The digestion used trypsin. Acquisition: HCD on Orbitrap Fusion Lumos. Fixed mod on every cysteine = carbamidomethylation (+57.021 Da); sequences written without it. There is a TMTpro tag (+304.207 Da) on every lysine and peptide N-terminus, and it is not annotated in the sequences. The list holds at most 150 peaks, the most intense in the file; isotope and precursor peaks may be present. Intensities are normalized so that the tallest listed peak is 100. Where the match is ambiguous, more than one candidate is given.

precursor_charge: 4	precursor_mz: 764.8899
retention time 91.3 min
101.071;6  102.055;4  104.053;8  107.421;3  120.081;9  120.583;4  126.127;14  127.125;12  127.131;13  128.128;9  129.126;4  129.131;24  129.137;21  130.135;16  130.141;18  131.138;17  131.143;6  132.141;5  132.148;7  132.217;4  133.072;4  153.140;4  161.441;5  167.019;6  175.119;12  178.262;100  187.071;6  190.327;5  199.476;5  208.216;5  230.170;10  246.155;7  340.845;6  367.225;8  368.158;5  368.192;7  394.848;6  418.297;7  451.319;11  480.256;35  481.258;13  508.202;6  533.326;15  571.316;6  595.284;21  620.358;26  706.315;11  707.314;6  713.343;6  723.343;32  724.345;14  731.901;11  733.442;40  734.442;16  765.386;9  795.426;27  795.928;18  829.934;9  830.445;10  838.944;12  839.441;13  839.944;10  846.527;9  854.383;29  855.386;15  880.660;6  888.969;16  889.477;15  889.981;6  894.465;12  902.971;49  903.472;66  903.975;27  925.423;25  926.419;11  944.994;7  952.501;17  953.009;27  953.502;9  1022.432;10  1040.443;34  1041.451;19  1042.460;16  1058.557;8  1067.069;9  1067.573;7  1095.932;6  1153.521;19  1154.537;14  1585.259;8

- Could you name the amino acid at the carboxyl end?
  Arginine (R).

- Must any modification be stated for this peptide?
  No reportable modification.

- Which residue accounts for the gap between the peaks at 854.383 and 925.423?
  Gap of 71.040 observed, consistent with residue mass 71.037 for alanine (A).

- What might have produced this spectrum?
  IDSLLESDRQQSQVLDAMQDSFAR (firm, 99%)

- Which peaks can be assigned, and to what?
  903.472: b13^2+ M+1, 902.971: b13^2+, 733.442: b4, 480.256: y4, 1040.443: y9, 723.343: y6, 854.383: y7, 795.426: b11^2+, 903.975: b13^2+ M+2, 953.009: b14^2+ M+1, 620.358: b3, 925.423: y8, 129.131: reporter ion, 129.137: reporter ion, 595.284: y5, 1153.521: y10, 1041.451: y9 M+1, 795.928: b11^2+ M+1, 130.141: reporter ion, 952.501: b14^2+, 131.138: reporter ion, 130.135: reporter ion, 734.442: b4 M+1, 1042.460: y9 M+2, 533.326: b2, 855.386: y7 M+1, 724.345: y6 M+1, 126.127: reporter ion, 839.441: b12^2+ M+1, 127.131: reporter ion, 481.258: y4 M+1, 127.125: reporter ion, 838.944: b12^2+, 175.119: y1, 894.465: b13-NH3^2+, 926.419: y8 M+1, 706.315: y6-NH3, 839.944: b12^2+ M+2, 1022.432: y9-H2O, 120.081: imm(F), 953.502: b14^2+ M+2, 128.128: reporter ion, 829.934: b12-H2O^2+, 846.527: b5, 104.053: imm(M), 132.148: reporter ion, 246.155: y2, 418.297: b1, 707.314: y6-NH3 M+1, 187.071: DA internal, 101.071: imm(Q), 131.143: reporter ion, 132.141: reporter ion, 102.055: imm(E), 129.126: reporter ion

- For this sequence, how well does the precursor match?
  The expected m/z is 764.8874, making the error +3.3 ppm.

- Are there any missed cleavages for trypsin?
  Missed cleavages: 1; C-terminal to R9.